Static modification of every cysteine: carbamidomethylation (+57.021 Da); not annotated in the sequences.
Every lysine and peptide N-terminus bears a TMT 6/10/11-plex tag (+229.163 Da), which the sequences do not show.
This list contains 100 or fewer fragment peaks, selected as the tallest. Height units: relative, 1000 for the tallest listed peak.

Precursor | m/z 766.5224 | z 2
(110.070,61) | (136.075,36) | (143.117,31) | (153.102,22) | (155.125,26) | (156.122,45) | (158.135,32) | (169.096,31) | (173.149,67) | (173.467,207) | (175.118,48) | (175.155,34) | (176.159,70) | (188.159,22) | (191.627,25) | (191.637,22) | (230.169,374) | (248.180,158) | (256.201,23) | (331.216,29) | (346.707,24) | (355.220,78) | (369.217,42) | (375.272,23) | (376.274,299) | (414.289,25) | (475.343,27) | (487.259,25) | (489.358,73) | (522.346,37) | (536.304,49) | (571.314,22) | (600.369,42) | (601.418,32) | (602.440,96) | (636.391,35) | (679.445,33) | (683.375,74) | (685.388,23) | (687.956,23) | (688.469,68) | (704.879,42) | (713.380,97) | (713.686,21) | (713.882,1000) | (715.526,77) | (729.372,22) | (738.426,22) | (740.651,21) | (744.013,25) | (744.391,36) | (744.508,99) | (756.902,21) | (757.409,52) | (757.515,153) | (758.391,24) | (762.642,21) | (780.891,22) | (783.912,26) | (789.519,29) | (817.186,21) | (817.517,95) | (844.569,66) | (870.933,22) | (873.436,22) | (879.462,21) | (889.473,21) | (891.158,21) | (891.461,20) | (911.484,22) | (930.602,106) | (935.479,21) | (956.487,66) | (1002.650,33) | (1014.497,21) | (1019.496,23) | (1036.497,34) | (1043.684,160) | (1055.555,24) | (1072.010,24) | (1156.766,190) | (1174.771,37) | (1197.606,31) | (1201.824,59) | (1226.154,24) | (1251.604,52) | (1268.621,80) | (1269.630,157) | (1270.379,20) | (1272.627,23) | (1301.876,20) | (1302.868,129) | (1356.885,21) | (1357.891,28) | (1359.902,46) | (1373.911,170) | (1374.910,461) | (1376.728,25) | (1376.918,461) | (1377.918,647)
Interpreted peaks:
| m/z | ion |
|---|---|
| 376.274 | y1+ +K |
| 489.358 | y2+ +L |
| 602.440 | y3+ +L |
| 715.526 | y4+ +I |
| 844.569 | y5+ +E |
| 1201.824 | y6+ +K |
| 601.418 | y6++ |
| 331.216 | b1+ +T |
| 688.469 | b2+ +K |
| 817.517 | b3+ +E |
| 930.602 | b4+ +I |
| 1043.684 | b5+ +L |
| 522.346 | b5++ |
| 1156.766 | b6+ +L |
| 789.519 | a3+ |
| 757.515 | p-H2O++ |
| 230.169 | intact tag |
Putative IDs:
- TKEILLK: 99%
Mods: only the fixed ones; Calculated monoisotopic mass: 1531.0318 Da; Error: -1.0 ppm; Share of listed intensity explained: 25%; Backbone bonds with an ion: 6 of 6; From protein: NADH dehydrogenase [ubiquinone] flavoprotein 1, mitochondrial (CTHT_0040970, G0SA46); Position in protein: 88-94; Order taken from the database: none

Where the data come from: The origin of the sample is Thermochaetoides thermophila. Conditions of this sample: strain: CGMCC 3.17990; material: mycelium; medium: CCM medium; time: 3 days growth; temperature: 30, 50 and 55 °C mixed in one TMT set; fraction: 2. The enzyme used for digestion was trypsin. Spectra from Q Exactive Plus, fragmentation method HCD.